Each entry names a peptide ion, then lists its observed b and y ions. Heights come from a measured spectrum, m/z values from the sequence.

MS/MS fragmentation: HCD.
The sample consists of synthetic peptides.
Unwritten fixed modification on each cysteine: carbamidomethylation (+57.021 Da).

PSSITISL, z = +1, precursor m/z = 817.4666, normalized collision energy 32
185.092 36 b2
219.134 18 y2
272.124 100 b3
332.218 4 y3
385.208 58 b4
433.266 2 y4
486.256 96 b5
599.340 27 b6
686.372 11 b7

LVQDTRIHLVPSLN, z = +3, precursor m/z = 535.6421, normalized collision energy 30
133.061 100 y1
213.160 9 b2
246.145 7 y2
341.218 2 b3
430.230 6 y4
456.245 1 b4
482.272 47 b8++
524.817 8 y9++
538.814 66 b9++
575.341 4 y10++
588.348 73 b10++
636.875 4 b11++
680.391 27 b12++
713.394 1 b6
736.933 2 b13++
826.478 3 b7
963.537 12 b8
1076.621 5 b9
1175.690 22 b10

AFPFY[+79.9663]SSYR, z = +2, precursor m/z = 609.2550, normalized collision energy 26
219.113 2 b2
500.202 100 y7++
573.736 2 y8++
755.276 3 y5
902.344 3 y6
999.397 12 y7

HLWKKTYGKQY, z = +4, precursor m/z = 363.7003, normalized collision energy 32
182.081 63 y1
219.118 5 b3++
251.150 100 b2
283.166 3 b4++
310.140 8 y2
347.213 29 b5++
381.554 13 b9+++
397.737 11 b6++
424.240 8 b10+++
437.230 24 b3
438.235 11 y3
495.256 16 y4
507.780 18 b8++
508.282 16 y8++
571.827 18 b9++

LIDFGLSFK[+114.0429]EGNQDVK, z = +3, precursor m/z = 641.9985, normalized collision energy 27
147.113 9 y1
227.175 27 b2
246.181 15 y2
342.202 14 b3
361.208 5 y3
489.271 4 b4
516.259 8 y8++
546.292 5 b5
589.794 10 y9++
603.310 4 y5
633.310 20 y10++
659.376 1 b6
660.331 25 y6
661.343 8 b11++
689.852 9 y11++
718.362 26 y12++
746.408 1 b7
789.374 29 y7
791.897 26 y13++
849.410 100 y14++
905.952 17 y15++
1031.512 15 y8
1178.580 10 y9
1265.612 22 y10
1435.722 2 y12

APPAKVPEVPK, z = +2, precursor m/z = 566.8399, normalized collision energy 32
147.113 10 y1
169.097 49 b2
244.166 64 y2
266.150 8 b3
337.187 6 b4
343.234 8 y3
434.269 1 y8++
465.282 2 b5
472.277 9 y4
482.795 30 y9++
531.321 96 y10++
564.350 11 b6
569.329 38 y5
668.398 10 y6
790.446 6 b8
796.493 9 y7
867.530 10 y8
889.514 18 b9
964.583 100 y9
1061.635 2 y10

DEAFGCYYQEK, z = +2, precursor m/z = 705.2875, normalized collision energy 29
147.113 5 y1
245.077 100 b2
276.155 7 y2
316.114 53 b3
404.214 9 y3
445.689 3 y6++
463.182 3 b4
474.200 2 y7++
547.734 7 y8++
567.277 18 y4
730.341 17 y5
890.371 17 y6
947.393 94 y7
1094.461 47 y8
1165.498 25 y9

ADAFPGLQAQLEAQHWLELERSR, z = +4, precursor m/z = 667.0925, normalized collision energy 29
187.071 10 b2
209.630 1 y3++
258.108 34 b3
330.693 1 y5++
405.177 4 b4
544.796 3 y8++
613.325 3 y9++
665.345 2 y16+++
677.355 2 y10++
703.040 2 y17+++
712.873 7 y11++
722.047 3 y18+++
754.398 100 y19+++
777.395 11 y12++
803.421 6 y20+++
833.937 12 y13++
897.966 11 y14++
933.484 20 y15++
997.514 11 y16++
1054.056 3 y17++
1082.567 6 y18++
1131.093 3 y19++

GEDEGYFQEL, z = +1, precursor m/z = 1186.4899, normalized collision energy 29
132.102 23 y1
187.071 26 b2
261.145 14 y2
302.098 99 b3
389.203 47 y3
431.141 24 b4
488.162 25 b5
536.271 58 y4
651.226 100 b6
699.335 12 y5
756.356 7 y6
798.294 72 b7
885.399 5 y7
926.353 45 b8
1055.395 49 b9

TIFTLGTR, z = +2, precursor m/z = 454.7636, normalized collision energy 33
175.119 14 y1
215.139 14 b2
333.188 8 y3
446.272 14 y4
547.320 24 y5
694.388 100 y6
807.472 1 y7

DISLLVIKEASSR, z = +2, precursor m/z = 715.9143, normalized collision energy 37
175.119 11 y1
229.118 52 b2
262.151 3 y2
316.150 56 b3
339.182 5 y6++
349.183 6 y3
395.725 5 y7++
420.220 29 y4
429.234 29 b4
445.259 6 y8++
501.801 11 y9++
542.318 16 b5
549.263 34 y5
558.343 5 y10++
601.859 9 y11++
641.387 4 b6
658.401 1 y12++
677.358 65 y6
790.442 100 y7
889.510 97 y8
1002.594 61 y9
1115.678 12 y10
1202.710 24 y11

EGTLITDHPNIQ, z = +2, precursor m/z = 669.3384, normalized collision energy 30
147.076 100 y1
187.071 9 b2
260.160 12 y2
288.119 38 b3
401.203 17 b4
471.256 42 y4
514.287 4 b5
608.315 8 y5
723.342 12 y6
824.390 87 y7
867.421 4 b8
937.474 56 y8
1050.558 17 y9
1078.516 7 b10
1151.605 3 y10
1191.600 18 b11